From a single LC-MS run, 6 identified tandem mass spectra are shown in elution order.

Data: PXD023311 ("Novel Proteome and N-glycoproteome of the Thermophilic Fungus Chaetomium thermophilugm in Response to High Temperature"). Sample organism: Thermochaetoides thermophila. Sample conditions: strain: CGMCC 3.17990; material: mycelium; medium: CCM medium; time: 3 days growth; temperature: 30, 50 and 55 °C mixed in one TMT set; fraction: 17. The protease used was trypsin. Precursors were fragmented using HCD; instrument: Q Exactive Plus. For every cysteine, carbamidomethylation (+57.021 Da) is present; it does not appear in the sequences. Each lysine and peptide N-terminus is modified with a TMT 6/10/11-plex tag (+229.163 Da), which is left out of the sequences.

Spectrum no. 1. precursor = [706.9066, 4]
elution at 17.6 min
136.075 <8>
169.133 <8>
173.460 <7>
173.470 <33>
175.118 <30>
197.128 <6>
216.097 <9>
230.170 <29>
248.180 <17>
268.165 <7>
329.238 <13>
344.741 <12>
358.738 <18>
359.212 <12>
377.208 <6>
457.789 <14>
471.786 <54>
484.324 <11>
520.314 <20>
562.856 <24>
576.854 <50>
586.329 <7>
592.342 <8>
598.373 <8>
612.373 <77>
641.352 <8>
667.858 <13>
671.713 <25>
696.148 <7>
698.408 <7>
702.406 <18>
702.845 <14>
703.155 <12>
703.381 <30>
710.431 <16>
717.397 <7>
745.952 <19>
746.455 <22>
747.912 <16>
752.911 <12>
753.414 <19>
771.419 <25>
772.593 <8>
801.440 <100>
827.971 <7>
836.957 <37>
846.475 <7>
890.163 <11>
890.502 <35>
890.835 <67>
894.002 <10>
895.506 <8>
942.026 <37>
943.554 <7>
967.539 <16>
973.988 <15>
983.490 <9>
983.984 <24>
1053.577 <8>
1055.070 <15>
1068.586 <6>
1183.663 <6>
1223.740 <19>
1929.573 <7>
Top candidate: EKPEPIAPVAYTGTGAGSRPVLR
Confidence: 99%
Mass error: -1.4 ppm; Matched intensity: 60%; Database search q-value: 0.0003; Protein match: Calcium-transporting ATPase (CTHT_0049840, G0SBD2); Residues: 1152-1174; Residues the ladder does not order: P3-E4, T12-R19, P20-V21
Labelled peaks:
136.075 <8> [Imm-Y]
169.133 <8> [int. PV-CO]
173.460 <7> [none]
173.470 <33> [none]
175.118 <30> [y1]
197.128 <6> [int. PV]
216.097 <9> [int. GTG]
230.170 <29> [intact tag]
248.180 <17> [none]
268.165 <7> [int. APV]
329.238 <13> [none]
344.741 <12> [none]
358.738 <18> [b2 2+]
359.212 <12> [b1]
377.208 <6> [none]
457.789 <14> [none]
471.786 <54> [b4 2+]
484.324 <11> [y4]
520.314 <20> [b5 2+]
562.856 <24> [none]
576.854 <50> [b6 2+]
586.329 <7> [y12 2+]
592.342 <8> [none]
598.373 <8> [none]
612.373 <77> [b7 2+]
641.352 <8> [none]
667.858 <13> [y13 2+]
671.713 <25> [none]
696.148 <7> [none]
698.408 <7> [none]
702.406 <18> [parent-H2O 4+]
702.845 <14> [none]
703.155 <12> [none]
703.381 <30> [y14 2+]
710.431 <16> [b9 2+]
717.397 <7> [none]
745.952 <19> [b10 2+]
746.455 <22> [b10 2+ isotope]
747.912 <16> [none]
752.911 <12> [y15 2+]
753.414 <19> [y15 2+ isotope]
771.419 <25> [none]
772.593 <8> [none]
801.440 <100> [y16 2+]
827.971 <7> [none]
836.957 <37> [y17 2+]
846.475 <7> [b21 3+]
890.163 <11> [none]
890.502 <35> [none]
890.835 <67> [none]
894.002 <10> [none]
895.506 <8> [y9-NH3]
942.026 <37> [y19 2+]
943.554 <7> [none]
967.539 <16> [none]
973.988 <15> [none]
983.490 <9> [none]
983.984 <24> [none]
1053.577 <8> [y11-NH3]
1055.070 <15> [y21 2+]
1068.586 <6> [none]
1183.663 <6> [none]
1223.740 <19> [b7]
1929.573 <7> [none]

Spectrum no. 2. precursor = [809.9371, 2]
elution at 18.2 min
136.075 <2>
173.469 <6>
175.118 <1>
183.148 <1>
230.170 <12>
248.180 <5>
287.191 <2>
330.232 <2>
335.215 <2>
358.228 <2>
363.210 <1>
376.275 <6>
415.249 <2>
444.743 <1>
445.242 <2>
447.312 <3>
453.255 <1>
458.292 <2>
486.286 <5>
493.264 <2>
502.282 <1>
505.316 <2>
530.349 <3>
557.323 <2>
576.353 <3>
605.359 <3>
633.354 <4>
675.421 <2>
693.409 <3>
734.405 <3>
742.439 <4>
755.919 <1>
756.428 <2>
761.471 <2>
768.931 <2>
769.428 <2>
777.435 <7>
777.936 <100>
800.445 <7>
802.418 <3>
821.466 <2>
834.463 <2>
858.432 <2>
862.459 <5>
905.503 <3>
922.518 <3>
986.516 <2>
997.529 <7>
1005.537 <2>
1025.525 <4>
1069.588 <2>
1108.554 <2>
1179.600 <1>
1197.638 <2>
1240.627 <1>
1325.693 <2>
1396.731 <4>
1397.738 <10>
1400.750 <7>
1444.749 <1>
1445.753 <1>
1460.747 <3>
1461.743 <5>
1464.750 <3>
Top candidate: GAGAFTQYM[Oxidation]AK
Confidence: 90%
Mass error: +0.4 ppm; Matched intensity: 63%; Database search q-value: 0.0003; Protein match: Peptidyl-tRNA hydrolase-like protein (CTHT_0015900, G0S241); Residues: 43-53; Residues the ladder does not order: none
Labelled peaks:
136.075 <2> [Imm-Y]
173.469 <6> [none]
175.118 <1> [none]
183.148 <1> [none]
230.170 <12> [intact tag]
248.180 <5> [none]
287.191 <2> [b1]
330.232 <2> [a2]
335.215 <2> [none]
358.228 <2> [b2]
363.210 <1> [none]
376.275 <6> [y1]
415.249 <2> [b3]
444.743 <1> [none]
445.242 <2> [none]
447.312 <3> [y2]
453.255 <1> [none]
458.292 <2> [a4]
486.286 <5> [b4]
493.264 <2> [none]
502.282 <1> [none]
505.316 <2> [none]
530.349 <3> [y3-CH4SO]
557.323 <2> [none]
576.353 <3> [none]
605.359 <3> [a5]
633.354 <4> [b5]
675.421 <2> [none]
693.409 <3> [y4-CH4SO]
734.405 <3> [b6]
742.439 <4> [none]
755.919 <1> [none]
756.428 <2> [none]
761.471 <2> [none]
768.931 <2> [none]
769.428 <2> [none]
777.435 <7> [none]
777.936 <100> [parent-CH4SO 2+]
800.445 <7> [none]
802.418 <3> [none]
821.466 <2> [y5-CH4SO]
834.463 <2> [a7]
858.432 <2> [none]
862.459 <5> [b7]
905.503 <3> [none]
922.518 <3> [y6-CH4SO]
986.516 <2> [y6]
997.529 <7> [a8]
1005.537 <2> [none]
1025.525 <4> [b8]
1069.588 <2> [y7-CH4SO]
1108.554 <2> [b9-CH4SO]
1179.600 <1> [b10-CH4SO]
1197.638 <2> [y9-CH4SO]
1240.627 <1> [none]
1325.693 <2> [none]
1396.731 <4> [none]
1397.738 <10> [none]
1400.750 <7> [none]
1444.749 <1> [none]
1445.753 <1> [none]
1460.747 <3> [none]
1461.743 <5> [none]
1464.750 <3> [none]

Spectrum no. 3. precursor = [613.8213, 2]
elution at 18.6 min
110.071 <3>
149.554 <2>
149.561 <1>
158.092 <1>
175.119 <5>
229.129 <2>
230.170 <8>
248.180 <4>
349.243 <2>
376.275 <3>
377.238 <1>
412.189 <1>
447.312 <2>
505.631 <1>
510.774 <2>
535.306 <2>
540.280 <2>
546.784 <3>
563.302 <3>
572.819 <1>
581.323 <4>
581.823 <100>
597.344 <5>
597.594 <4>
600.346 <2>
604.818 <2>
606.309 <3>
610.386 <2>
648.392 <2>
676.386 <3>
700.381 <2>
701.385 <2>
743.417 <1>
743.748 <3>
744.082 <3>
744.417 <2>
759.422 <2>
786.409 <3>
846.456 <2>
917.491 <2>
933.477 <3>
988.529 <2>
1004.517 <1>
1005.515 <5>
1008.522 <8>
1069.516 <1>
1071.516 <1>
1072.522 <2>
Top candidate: FGELM[Oxidation]SAAR
Confidence: 90%
Mass error: -3.9 ppm; Matched intensity: 65%; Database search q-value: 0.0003; Protein match: ATP synthase subunit 5, mitochondrial (CTHT_0005850, G0RY90); Residues: 138-146; Residues the ladder does not order: G2-E3, M5-A8
Labelled peaks:
110.071 <3> [none]
149.554 <2> [none]
149.561 <1> [none]
158.092 <1> [y1-NH3]
175.119 <5> [y1]
229.129 <2> [y2-NH3]
230.170 <8> [intact tag]
248.180 <4> [none]
349.243 <2> [a1]
376.275 <3> [none]
377.238 <1> [b1]
412.189 <1> [none]
447.312 <2> [none]
505.631 <1> [none]
510.774 <2> [none]
535.306 <2> [a3]
540.280 <2> [none]
546.784 <3> [none]
563.302 <3> [b3]
572.819 <1> [none]
581.323 <4> [none]
581.823 <100> [parent-CH4SO 2+]
597.344 <5> [none]
597.594 <4> [none]
600.346 <2> [y6-CH4SO]
604.818 <2> [parent-H2O 2+]
606.309 <3> [none]
610.386 <2> [none]
648.392 <2> [a4]
676.386 <3> [b4]
700.381 <2> [none]
701.385 <2> [none]
743.417 <1> [none]
743.748 <3> [none]
744.082 <3> [none]
744.417 <2> [none]
759.422 <2> [b5-CH4SO]
786.409 <3> [y8-CH4SO]
846.456 <2> [b6-CH4SO]
917.491 <2> [b7-CH4SO]
933.477 <3> [none]
988.529 <2> [b8-CH4SO]
1004.517 <1> [none]
1005.515 <5> [none]
1008.522 <8> [none]
1069.516 <1> [none]
1071.516 <1> [none]
1072.522 <2> [none]

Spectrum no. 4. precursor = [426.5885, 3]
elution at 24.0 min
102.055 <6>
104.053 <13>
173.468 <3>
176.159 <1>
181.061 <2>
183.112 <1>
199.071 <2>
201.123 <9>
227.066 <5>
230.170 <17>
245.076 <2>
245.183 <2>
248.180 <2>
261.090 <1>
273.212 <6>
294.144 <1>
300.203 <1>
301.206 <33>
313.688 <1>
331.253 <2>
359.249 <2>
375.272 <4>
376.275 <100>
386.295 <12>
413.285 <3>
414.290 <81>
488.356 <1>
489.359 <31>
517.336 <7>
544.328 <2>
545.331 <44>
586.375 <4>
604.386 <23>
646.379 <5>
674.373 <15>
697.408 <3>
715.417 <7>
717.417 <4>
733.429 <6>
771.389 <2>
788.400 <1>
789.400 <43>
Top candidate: ALMEDLK
Confidence: 99%
Mass error: -2.3 ppm; Matched intensity: 91%; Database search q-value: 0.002; Protein match: AB hydrolase-1 domain-containing protein (CTHT_0024670, G0S5L4); Residues: 272-278; Residues the ladder does not order: none
Labelled peaks:
102.055 <6> [Imm-E]
104.053 <13> [Imm-M]
173.468 <3> [none]
176.159 <1> [none]
181.061 <2> [none]
183.112 <1> [none]
199.071 <2> [none]
201.123 <9> [none]
227.066 <5> [int. ED-H2O]
230.170 <17> [intact tag]
245.076 <2> [int. ED]
245.183 <2> [y2 2+]
248.180 <2> [none]
261.090 <1> [int. ME]
273.212 <6> [a1]
294.144 <1> [none]
300.203 <1> [none]
301.206 <33> [b1]
313.688 <1> [none]
331.253 <2> [none]
359.249 <2> [y1-NH3]
375.272 <4> [none]
376.275 <100> [y1]
386.295 <12> [a2]
413.285 <3> [none]
414.290 <81> [b2]
488.356 <1> [none]
489.359 <31> [y2]
517.336 <7> [a3]
544.328 <2> [none]
545.331 <44> [b3]
586.375 <4> [y3-H2O]
604.386 <23> [y3]
646.379 <5> [a4]
674.373 <15> [b4]
697.408 <3> [none]
715.417 <7> [y4-H2O]
717.417 <4> [none]
733.429 <6> [y4]
771.389 <2> [b5-H2O]
788.400 <1> [none]
789.400 <43> [b5]

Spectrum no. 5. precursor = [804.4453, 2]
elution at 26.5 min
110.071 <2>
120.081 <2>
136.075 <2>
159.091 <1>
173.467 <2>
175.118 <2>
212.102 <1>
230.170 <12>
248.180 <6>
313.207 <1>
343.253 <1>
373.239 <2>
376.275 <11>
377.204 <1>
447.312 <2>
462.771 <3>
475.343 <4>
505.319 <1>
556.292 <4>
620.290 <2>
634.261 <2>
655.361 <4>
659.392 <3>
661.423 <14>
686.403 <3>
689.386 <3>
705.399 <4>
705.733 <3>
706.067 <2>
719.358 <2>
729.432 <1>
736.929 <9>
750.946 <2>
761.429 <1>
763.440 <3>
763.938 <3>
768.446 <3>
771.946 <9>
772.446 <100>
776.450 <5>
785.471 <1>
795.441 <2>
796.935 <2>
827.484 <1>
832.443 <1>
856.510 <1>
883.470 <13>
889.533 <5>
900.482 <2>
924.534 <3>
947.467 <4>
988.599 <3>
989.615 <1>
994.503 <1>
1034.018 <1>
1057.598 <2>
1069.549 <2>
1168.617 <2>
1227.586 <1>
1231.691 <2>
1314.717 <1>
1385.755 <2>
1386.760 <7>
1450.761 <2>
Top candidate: M[Oxidation]NEVIDWVK
Confidence: 99%
Mass error: -2.1 ppm; Matched intensity: 66%; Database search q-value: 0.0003; Protein match: Probable methionine--tRNA ligase, mitochondrial (CTHT_0061510, G0SFC0); Residues: 187-195; Residues the ladder does not order: N2-E3
Labelled peaks:
110.071 <2> [none]
120.081 <2> [none]
136.075 <2> [none]
159.091 <1> [Imm-W]
173.467 <2> [none]
175.118 <2> [none]
212.102 <1> [none]
230.170 <12> [intact tag]
248.180 <6> [none]
313.207 <1> [none]
343.253 <1> [none]
373.239 <2> [none]
376.275 <11> [y1]
377.204 <1> [b1]
447.312 <2> [none]
462.771 <3> [none]
475.343 <4> [y2]
505.319 <1> [none]
556.292 <4> [b3-CH4SO]
620.290 <2> [b3]
634.261 <2> [none]
655.361 <4> [b4-CH4SO]
659.392 <3> [none]
661.423 <14> [y3]
686.403 <3> [none]
689.386 <3> [none]
705.399 <4> [none]
705.733 <3> [none]
706.067 <2> [none]
719.358 <2> [b4]
729.432 <1> [none]
736.929 <9> [none]
750.946 <2> [none]
761.429 <1> [none]
763.440 <3> [none]
763.938 <3> [none]
768.446 <3> [b5-CH4SO]
771.946 <9> [none]
772.446 <100> [parent-CH4SO 2+]
776.450 <5> [y4]
785.471 <1> [none]
795.441 <2> [parent-H2O 2+]
796.935 <2> [none]
827.484 <1> [none]
832.443 <1> [b5]
856.510 <1> [none]
883.470 <13> [b6-CH4SO]
889.533 <5> [y5]
900.482 <2> [none]
924.534 <3> [none]
947.467 <4> [b6]
988.599 <3> [y6]
989.615 <1> [none]
994.503 <1> [none]
1034.018 <1> [none]
1057.598 <2> [none]
1069.549 <2> [b7-CH4SO]
1168.617 <2> [b8-CH4SO]
1227.586 <1> [none]
1231.691 <2> [y8]
1314.717 <1> [none]
1385.755 <2> [none]
1386.760 <7> [none]
1450.761 <2> [none]

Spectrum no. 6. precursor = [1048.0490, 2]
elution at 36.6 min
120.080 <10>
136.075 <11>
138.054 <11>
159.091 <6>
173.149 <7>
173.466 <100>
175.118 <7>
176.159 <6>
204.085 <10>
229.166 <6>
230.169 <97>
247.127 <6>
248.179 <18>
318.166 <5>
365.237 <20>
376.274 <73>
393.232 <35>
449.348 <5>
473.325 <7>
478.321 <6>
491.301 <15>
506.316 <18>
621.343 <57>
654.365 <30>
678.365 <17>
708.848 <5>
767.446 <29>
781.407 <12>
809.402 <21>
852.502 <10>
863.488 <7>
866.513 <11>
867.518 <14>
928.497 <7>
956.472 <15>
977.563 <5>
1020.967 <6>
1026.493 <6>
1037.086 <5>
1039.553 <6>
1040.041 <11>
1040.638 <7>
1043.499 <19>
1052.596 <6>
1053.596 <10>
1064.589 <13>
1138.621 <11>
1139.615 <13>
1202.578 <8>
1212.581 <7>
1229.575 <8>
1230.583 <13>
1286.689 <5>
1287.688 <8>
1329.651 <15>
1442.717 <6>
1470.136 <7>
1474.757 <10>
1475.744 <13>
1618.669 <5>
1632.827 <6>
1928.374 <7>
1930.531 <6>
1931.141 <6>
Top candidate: YLDGMFSWVLYDK
Confidence: 99%
Mass error: -3.2 ppm; Matched intensity: 56%; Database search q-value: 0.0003; Protein match: asparagine synthase (glutamine-hydrolyzing) (CTHT_0063130, G0SEB2); Residues: 107-119; Residues the ladder does not order: none
Labelled peaks:
120.080 <10> [Imm-F]
136.075 <11> [Imm-Y]
138.054 <11> [none]
159.091 <6> [Imm-W]
173.149 <7> [none]
173.466 <100> [none]
175.118 <7> [none]
176.159 <6> [none]
204.085 <10> [none]
229.166 <6> [none]
230.169 <97> [intact tag]
247.127 <6> [none]
248.179 <18> [none]
318.166 <5> [none]
365.237 <20> [a1]
376.274 <73> [y1]
393.232 <35> [b1]
449.348 <5> [none]
473.325 <7> [none]
478.321 <6> [a2]
491.301 <15> [y2]
506.316 <18> [b2]
621.343 <57> [b3]
654.365 <30> [y3]
678.365 <17> [b4]
708.848 <5> [none]
767.446 <29> [y4]
781.407 <12> [a5]
809.402 <21> [b5]
852.502 <10> [none]
863.488 <7> [none]
866.513 <11> [y5]
867.518 <14> [none]
928.497 <7> [none]
956.472 <15> [b6]
977.563 <5> [none]
1020.967 <6> [none]
1026.493 <6> [none]
1037.086 <5> [none]
1039.553 <6> [none]
1040.041 <11> [none]
1040.638 <7> [none]
1043.499 <19> [b7]
1052.596 <6> [y6]
1053.596 <10> [none]
1064.589 <13> [none]
1138.621 <11> [none]
1139.615 <13> [none]
1202.578 <8> [none]
1212.581 <7> [none]
1229.575 <8> [b8]
1230.583 <13> [none]
1286.689 <5> [y8]
1287.688 <8> [y8 isotope]
1329.651 <15> [none]
1442.717 <6> [none]
1470.136 <7> [none]
1474.757 <10> [y10]
1475.744 <13> [none]
1618.669 <5> [none]
1632.827 <6> [none]
1928.374 <7> [none]
1930.531 <6> [none]
1931.141 <6> [none]